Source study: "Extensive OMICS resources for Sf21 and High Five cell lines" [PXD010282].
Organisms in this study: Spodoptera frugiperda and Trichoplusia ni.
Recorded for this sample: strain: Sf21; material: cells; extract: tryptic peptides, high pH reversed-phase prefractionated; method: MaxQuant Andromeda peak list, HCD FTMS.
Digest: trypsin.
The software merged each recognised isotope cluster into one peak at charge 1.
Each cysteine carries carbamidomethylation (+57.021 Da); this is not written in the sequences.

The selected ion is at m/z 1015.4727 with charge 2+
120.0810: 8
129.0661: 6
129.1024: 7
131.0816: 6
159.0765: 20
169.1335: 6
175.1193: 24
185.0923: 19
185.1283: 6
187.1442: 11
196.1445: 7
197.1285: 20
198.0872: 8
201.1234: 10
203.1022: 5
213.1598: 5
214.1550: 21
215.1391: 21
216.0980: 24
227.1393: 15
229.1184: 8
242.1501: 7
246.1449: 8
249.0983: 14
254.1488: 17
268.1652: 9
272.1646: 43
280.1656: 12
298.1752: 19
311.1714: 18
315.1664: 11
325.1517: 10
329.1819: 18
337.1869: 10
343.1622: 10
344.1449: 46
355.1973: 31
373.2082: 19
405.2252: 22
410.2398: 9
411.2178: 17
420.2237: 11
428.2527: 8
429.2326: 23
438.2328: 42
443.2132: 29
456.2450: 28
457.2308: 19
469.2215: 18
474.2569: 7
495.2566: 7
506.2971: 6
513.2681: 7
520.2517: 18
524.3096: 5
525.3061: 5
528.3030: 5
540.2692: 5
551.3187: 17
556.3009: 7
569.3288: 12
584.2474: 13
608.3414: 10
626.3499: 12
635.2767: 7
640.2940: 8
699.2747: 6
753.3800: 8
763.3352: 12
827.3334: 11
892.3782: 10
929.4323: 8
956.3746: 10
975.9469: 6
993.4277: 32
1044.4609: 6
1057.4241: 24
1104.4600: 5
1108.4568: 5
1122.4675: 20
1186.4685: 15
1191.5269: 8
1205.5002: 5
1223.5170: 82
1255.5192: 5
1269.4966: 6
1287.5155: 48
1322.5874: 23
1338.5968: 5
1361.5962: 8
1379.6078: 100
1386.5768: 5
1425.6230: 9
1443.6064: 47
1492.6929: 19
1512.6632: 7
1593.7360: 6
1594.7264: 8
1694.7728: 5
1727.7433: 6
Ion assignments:
175.1193  y1
469.2215  y3
584.2474  y4
699.2747  y5
827.3334  y6
956.3746  y7
1057.4241  y8
1186.4685  y9
1287.5155  y10
1386.5768  y11
1443.6064  y12
159.0765  b2
272.1646  b3
373.2082  b4
474.2569  b5
405.2252  y3-CH4SO
520.2517  y4-CH4SO
635.2767  y5-CH4SO
763.3352  y6-CH4SO
892.3782  y7-CH4SO
993.4277  y8-CH4SO
1122.4675  y9-CH4SO
1223.5170  y10-CH4SO
1269.4966  y10-H2O
1322.5874  y11-CH4SO
1379.6078  y12-CH4SO
1492.6929  y13-CH4SO
1593.7360  y14-CH4SO
254.1488  b3-H2O
355.1973  b4-H2O
456.2450  b5-H2O
569.3288  b6-H2O
626.3499  b7-H2O
131.0816  a2
120.0810  imm F
1594.7264  y14-CH4SO+i
Shortlist:
* SALTTLGVTETEQDDM[Oxidation]FR | very strong
Modifications: oxidation on M16; Calculated monoisotopic mass: 2028.9310 Da; Cleavages seen: 15 of 17; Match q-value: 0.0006